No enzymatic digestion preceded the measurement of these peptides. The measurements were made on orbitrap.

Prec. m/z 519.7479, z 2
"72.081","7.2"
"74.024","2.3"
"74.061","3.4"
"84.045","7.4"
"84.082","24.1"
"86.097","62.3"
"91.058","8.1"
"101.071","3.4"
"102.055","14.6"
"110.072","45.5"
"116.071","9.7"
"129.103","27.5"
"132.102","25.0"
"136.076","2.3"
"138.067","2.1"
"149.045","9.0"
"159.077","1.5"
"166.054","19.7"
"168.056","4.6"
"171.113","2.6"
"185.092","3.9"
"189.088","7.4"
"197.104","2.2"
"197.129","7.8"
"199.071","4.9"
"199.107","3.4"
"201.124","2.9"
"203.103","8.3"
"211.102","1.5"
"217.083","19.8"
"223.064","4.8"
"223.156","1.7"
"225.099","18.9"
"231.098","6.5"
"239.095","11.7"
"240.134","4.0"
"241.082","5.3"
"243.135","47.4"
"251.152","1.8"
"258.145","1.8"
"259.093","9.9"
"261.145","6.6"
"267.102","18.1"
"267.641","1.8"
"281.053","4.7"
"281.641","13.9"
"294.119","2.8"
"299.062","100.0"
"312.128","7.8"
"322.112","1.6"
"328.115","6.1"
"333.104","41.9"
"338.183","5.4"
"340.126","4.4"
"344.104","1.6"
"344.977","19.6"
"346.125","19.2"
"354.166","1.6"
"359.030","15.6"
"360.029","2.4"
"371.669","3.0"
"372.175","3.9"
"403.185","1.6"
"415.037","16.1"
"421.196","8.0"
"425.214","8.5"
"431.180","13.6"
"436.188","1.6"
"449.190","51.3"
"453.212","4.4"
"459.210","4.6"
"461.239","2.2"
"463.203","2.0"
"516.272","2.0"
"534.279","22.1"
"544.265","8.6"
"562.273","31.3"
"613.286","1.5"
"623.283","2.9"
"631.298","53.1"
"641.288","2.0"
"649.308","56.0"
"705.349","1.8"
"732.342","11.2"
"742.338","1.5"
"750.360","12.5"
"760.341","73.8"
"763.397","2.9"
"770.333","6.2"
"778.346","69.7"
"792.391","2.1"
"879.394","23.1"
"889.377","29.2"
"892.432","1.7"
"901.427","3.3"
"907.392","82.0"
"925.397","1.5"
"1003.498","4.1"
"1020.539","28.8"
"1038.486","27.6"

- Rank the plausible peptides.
  HSSHISEEL (confident)

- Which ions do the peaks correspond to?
  - 907.392: b8
- 760.341: b7-H2O
- 778.346: b7
- 86.097: imm(L/I)
- 649.308: b6
- 631.298: b6-H2O
- 449.190: b4
- 243.135: y2-H2O
- 110.072: imm(H)
- 562.273: b5
- 889.377: b8-H2O
- 1038.486: precursor
- 132.102: y1
- 879.394: a8
- 534.279: a5
- 217.083: internal SE
- 346.125: internal SEE
- 225.099: b2
- 102.055: imm(E)
- 281.641: b5^2
- 431.180: b4-H2O
- 259.093: internal EE
- 544.265: b5-H2O
- 425.214: internal SSHI
- 421.196: a4
- 312.128: b3
- 84.045: imm(E-H2O)
- 189.088: internal SE-CO
- 261.145: y2
- 231.098: internal EE-CO
- 328.115: internal SEE-H2O
- 338.183: internal SHI
- 241.082: internal EE-H2O
- 199.071: internal SE-H2O
- 459.210: y4-H2O
- 372.175: y3-H2O
- 901.427: y8
- 201.124: internal IS
- 294.119: b3-H2O
- 197.104: a2
- 251.152: internal HI
- 223.156: internal HI-CO

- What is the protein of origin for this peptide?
  Beta-parvin (PARVB, Q9HBI1), residues 218 to 226.

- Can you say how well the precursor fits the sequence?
  The m/z should be 519.7462 in theory, so the error is +3.3 ppm.